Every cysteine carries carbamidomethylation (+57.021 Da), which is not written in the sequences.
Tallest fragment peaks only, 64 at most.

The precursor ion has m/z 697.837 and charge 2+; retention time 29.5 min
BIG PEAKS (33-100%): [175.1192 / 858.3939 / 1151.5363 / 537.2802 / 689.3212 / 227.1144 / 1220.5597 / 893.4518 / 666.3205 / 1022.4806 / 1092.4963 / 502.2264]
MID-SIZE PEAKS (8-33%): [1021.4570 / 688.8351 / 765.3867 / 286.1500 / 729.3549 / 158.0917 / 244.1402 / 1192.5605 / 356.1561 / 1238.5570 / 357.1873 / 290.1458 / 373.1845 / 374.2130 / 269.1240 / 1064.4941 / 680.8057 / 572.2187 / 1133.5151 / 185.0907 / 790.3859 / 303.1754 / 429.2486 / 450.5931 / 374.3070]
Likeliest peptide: SREEQVEYAQR (confidence 0.99)
Elemental formula: C57H91N19O22
Monoisotopic mass: 1393.6586 Da
Intensity explained: 89%
Bond coverage: 9 of 10
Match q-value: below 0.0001
Species: Aquifex aeolicus
Neutral mass: 1393.659 Da
Stretches of unproven order: S1-R2
Marked peaks:
ion	m/z
y1-NH3	158.0917
y1	175.1192
b2-NH3	227.1144
b2	244.1402
y2-NH3	286.1500
y2	303.1754
b3-NH3	356.1561
y3-NH3	357.1873
b3	373.1845
y3	374.2130
b4	502.2264
y4	537.2802
y5	666.3205
precursor-H2O²⁺	688.8351
precursor-NH3²⁺	689.3212
b6	729.3549
y6	765.3867
b7	858.3939
y7	893.4518
b8	1021.4570
y8	1022.4806
a9	1064.4941
b9	1092.4963
y9-H2O	1133.5151
y9	1151.5363
a10	1192.5605
b10	1220.5597

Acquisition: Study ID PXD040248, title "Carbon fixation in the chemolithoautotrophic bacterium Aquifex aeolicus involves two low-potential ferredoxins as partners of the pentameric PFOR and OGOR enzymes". The biological source of the sample is Aquifex aeolicus. Sample details: strain: VF5; material: cells; medium: SME mineral medium with thiosulfate under H2/CO2; time: late exponential phase; extract: total protein extract (5% SDS), S-Trap digestion. The protease used was trypsin. Mass spectrometer: Q Exactive. Fragmentation method: HCD.